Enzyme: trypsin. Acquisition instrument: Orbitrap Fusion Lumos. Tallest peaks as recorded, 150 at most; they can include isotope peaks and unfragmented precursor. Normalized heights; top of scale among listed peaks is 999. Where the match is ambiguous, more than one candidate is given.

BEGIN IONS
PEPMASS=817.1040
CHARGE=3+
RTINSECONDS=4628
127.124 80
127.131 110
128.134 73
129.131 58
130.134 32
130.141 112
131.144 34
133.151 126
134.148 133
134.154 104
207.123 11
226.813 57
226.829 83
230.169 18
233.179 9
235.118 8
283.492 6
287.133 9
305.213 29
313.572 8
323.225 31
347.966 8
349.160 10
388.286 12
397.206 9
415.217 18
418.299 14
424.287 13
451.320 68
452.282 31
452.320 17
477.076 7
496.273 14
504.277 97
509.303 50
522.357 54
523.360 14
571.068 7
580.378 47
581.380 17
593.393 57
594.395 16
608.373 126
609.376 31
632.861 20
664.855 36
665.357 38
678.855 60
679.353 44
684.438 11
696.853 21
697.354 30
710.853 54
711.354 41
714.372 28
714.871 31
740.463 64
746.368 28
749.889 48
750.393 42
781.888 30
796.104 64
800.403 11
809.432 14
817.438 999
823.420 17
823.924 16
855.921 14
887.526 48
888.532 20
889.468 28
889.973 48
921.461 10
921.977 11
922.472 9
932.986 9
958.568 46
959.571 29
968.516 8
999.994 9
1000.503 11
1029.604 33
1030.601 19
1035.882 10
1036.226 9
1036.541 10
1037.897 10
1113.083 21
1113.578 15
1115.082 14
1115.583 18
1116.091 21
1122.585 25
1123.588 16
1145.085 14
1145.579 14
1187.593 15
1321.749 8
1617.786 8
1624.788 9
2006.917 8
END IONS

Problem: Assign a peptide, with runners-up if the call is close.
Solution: [+304.2071]-FGVPM[+15.9949]GYGGPHAAFFAAK[+304.2071] (confident, 99%)

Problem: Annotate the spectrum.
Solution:
reporter 127.12
reporter 127.13
reporter 128.13
reporter 129.13
reporter 130.13
reporter 130.14
reporter 131.14
reporter 133.15
reporter 134.15
reporter 134.15
intact tag 305.21
int GGPH 349.16
a1 424.29
y1 451.32
b1 452.28
y1 M+1 452.32
b2 509.30
y2 522.36
y2 M+1 523.36
a3 580.38
a3 M+1 581.38
y3 593.39
y3 M+1 594.40
b3 608.37
b3 M+1 609.38
b11^2 710.85
b11^2 M+1 711.35
y4 740.46
b12^2 746.37
b13^2 781.89
y5 887.53
y5 M+1 888.53
y15-CH4SO^2 889.47
y15-CH4SO^2 M+1 889.97
y15^2 921.46
y6 958.57
y6 M+1 959.57
b17^2 999.99
b17^2 M+1 1000.50
y7 1029.60
y7 M+1 1030.60
b9-CH4SO 1122.59
b9-CH4SO M+1 1123.59

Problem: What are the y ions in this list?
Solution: y1, y2, y3, y4, y5, y6, y7 and y15.

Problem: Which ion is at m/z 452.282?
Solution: That peak, m/z 452.282, is b1: the first residue (F), charge 1+.